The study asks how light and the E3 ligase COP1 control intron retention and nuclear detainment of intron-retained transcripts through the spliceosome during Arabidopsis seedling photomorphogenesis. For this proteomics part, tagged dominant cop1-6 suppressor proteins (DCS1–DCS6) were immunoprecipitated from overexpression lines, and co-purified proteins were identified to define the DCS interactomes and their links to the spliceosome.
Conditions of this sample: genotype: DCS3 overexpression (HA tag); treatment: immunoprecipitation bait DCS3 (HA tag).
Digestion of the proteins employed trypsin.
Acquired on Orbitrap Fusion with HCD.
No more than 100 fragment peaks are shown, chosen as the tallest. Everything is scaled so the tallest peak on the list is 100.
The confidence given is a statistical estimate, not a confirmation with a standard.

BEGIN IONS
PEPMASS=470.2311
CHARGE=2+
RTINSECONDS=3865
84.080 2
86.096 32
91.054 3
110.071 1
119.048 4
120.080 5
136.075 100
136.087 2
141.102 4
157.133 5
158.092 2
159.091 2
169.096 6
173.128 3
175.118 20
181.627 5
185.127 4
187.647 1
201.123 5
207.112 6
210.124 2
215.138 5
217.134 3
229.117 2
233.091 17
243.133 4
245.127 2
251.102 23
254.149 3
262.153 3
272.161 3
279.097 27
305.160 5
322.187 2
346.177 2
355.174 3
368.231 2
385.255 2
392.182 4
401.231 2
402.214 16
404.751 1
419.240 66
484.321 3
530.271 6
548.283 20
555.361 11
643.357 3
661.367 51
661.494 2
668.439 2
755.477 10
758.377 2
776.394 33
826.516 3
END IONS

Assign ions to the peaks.
175.118 -> y1, 322.187 -> y2, 419.240 -> y3, 548.283 -> y4, 661.367 -> y5, 776.394 -> y6, 279.097 -> b2, 392.182 -> b3, 158.092 -> y1-NH3, 305.160 -> y2-NH3, 401.231 -> y3-H2O, 402.214 -> y3-NH3, 530.271 -> y4-H2O, 643.357 -> y5-H2O, 758.377 -> y6-H2O, 251.102 -> a2, 201.123 -> internal DL-CO, 215.138 -> internal LE-CO, 217.134 -> internal PF-CO, 229.117 -> internal DL, 243.133 -> internal LE, 245.127 -> internal PF, 86.096 -> imm(L/I), 120.080 -> imm(F), 136.075 -> imm(Y)

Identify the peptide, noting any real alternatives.
YDLEPFR
Reliability: secure, 99%

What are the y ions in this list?
y1, y2, y3, y4, y5 and y6.

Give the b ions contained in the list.
b2 and b3.

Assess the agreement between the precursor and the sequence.
Referenced to the computed m/z of 470.2322, the error is -2.3 ppm.

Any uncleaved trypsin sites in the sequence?
Zero.